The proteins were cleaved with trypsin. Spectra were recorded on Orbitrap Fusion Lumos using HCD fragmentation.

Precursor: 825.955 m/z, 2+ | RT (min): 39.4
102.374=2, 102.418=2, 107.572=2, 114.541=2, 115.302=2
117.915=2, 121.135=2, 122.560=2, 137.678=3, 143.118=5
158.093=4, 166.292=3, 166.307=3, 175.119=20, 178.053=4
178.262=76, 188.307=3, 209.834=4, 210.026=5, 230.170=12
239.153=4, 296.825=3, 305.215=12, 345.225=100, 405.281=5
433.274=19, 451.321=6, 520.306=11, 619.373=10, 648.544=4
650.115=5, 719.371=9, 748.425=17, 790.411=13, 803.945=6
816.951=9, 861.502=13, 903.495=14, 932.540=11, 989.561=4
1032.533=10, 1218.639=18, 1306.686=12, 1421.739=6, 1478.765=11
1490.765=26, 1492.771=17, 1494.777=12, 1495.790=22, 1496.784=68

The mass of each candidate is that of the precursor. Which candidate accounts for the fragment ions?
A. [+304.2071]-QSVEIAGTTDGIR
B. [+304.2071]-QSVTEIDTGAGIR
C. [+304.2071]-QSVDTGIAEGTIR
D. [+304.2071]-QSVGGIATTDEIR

Answer A: [+304.2071]-QSVEIAGTTDGIR.

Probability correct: 0.99
Annotated peaks: {"y3+": 345.225, "y1+": 175.119, "b1+": 433.274, "y12+": 1218.639, "b4+": 748.425, "y9+": 903.495, "b5+": 861.502, "y8+": 790.411, "tag ion": 305.215, "b10+": 1306.686, "b2+": 520.306, "b6+": 932.540, "y10+": 1032.533, "b3+": 619.373, "prec-H2O++": 816.951, "y7+": 719.371, "a1+": 405.281, "b7+": 989.561, "y1-NH3+": 158.093}